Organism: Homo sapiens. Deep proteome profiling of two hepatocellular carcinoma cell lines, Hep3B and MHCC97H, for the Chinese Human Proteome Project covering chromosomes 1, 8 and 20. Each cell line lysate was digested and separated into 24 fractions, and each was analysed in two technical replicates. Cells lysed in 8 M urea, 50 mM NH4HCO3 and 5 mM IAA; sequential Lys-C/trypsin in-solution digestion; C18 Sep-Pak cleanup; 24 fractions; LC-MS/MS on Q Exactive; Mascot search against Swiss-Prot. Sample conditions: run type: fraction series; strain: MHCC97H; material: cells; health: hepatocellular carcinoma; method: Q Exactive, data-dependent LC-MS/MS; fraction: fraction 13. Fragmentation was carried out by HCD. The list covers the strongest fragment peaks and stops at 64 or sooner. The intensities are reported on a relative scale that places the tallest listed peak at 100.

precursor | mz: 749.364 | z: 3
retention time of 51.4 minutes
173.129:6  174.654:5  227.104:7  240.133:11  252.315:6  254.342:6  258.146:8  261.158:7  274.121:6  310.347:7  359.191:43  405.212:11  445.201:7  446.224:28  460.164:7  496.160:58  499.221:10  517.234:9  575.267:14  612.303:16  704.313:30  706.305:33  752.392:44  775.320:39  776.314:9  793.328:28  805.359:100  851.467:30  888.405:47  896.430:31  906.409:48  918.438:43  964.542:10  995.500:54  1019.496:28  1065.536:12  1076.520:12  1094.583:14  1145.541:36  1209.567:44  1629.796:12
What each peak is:
805.359: y7
496.160: b4-NH3
906.409: b8-NH3
1209.567: y11
918.438: y8
359.191: y3
706.305: b6-NH3
704.313: y6
1019.496: b9-NH3
446.224: y4
793.328: b7-NH3
575.267: y5
1076.520: b10-NH3
405.212: internal LGSF
240.133: internal LGS-H2O
258.146: internal LGS
261.158: internal FL
Peptide: C[Carbamidomethyl]SHQPISLLGSFLTEESPDK via the M+1 peak 85% / other 15%
Mods: carbamidomethylation on C1; Chemical formula: C97H153N25O34S; Calculated monoisotopic mass: 2244.0732 Da; Backbone bonds with an ion: 7 of 19; Neutral mass: 2245.070 Da (M+1 peak)